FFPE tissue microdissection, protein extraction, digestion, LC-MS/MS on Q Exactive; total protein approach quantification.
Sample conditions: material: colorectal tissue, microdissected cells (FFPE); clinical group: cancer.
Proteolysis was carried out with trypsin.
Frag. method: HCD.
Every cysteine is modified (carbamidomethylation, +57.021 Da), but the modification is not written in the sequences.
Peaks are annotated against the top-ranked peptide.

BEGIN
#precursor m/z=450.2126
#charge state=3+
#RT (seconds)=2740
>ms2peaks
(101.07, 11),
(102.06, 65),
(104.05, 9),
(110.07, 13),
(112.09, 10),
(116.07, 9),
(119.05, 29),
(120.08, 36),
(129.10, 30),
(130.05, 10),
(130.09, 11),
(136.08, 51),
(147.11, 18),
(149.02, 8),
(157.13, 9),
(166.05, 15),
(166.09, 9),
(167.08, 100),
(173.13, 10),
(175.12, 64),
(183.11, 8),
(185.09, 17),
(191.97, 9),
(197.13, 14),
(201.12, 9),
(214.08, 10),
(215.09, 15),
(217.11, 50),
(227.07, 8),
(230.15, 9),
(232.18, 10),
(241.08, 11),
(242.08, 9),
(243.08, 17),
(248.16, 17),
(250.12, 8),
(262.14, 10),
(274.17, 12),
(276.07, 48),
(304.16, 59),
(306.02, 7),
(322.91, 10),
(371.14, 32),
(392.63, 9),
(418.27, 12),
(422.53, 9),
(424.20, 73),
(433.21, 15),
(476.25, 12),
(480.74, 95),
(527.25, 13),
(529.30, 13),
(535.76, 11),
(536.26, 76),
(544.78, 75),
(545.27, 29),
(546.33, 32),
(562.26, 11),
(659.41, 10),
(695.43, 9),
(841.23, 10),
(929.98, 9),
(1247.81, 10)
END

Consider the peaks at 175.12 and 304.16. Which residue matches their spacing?
The two peaks differ by 129.04; this matches glutamate (E), residue mass 129.04.

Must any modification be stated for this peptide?
Yes - deamidation on Q6.

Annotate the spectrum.
175.12 [y1 +R], 304.16 [y2 +E], 433.21 [y3 +E], 217.11 [y3^2], 424.20 [y6^2 +RQ[+0.9840]E], 480.74 [y7^2 +L], 544.78 [y8^2 +Q], 535.76 [y8-H2O^2], 536.26 [y8-NH3^2], 243.08 [b2-H2O], 371.14 [b3-H2O], 102.06 [a1], 101.07 [imm(Q)], 104.05 [imm(M)], 112.09 [imm(R-NH3)]

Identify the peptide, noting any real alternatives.
  EMQLRQ[+0.9840]EEER (99%)

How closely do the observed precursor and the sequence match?
The calculated m/z comes out at 450.2102, for an error of +5.3 ppm.

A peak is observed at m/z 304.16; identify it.
That peak, m/z 304.16, is y2: the last 2 residues (ER), charge 1+.